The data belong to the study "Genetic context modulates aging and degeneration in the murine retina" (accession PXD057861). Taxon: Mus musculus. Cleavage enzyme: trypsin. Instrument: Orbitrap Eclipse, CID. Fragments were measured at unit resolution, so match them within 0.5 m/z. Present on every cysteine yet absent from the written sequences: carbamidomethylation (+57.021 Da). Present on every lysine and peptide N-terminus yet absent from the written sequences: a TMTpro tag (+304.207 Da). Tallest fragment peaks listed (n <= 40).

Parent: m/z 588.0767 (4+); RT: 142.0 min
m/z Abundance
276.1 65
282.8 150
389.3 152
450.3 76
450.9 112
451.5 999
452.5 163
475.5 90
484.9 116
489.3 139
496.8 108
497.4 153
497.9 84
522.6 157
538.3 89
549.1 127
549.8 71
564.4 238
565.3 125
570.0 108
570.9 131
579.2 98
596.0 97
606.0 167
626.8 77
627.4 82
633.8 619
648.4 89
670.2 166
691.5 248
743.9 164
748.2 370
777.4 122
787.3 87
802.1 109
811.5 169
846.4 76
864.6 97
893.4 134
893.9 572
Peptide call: DDLESFQLEISGFLK 0.99
Formula: C95[13C]14H171N19[15N]4O33
Precursor error: +0.7 ppm
Cleavages seen: 10 of 14
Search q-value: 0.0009
From protein: Protein FAM98B (Fam98b, Q80VD1)
Protein positions: 75-89
Organism: Mus musculus
Order taken from the database: D1-L3, S11-F13
Labelled peaks: 451.5 y1 | 564.4 y2 | 282.8 y2++ | 484.9 y6++ | 549.8 y7++ | 606.0 y8++ | 670.2 y9++ | 743.9 y10++ | 787.3 y11++ | 648.4 b3 | 777.4 b4 | 864.6 b5 | 626.8 b8++ | 691.5 b9++ | 748.2 b10++ | 893.9 b13++ | 846.4 b5-H2O | 452.5 y1 iso1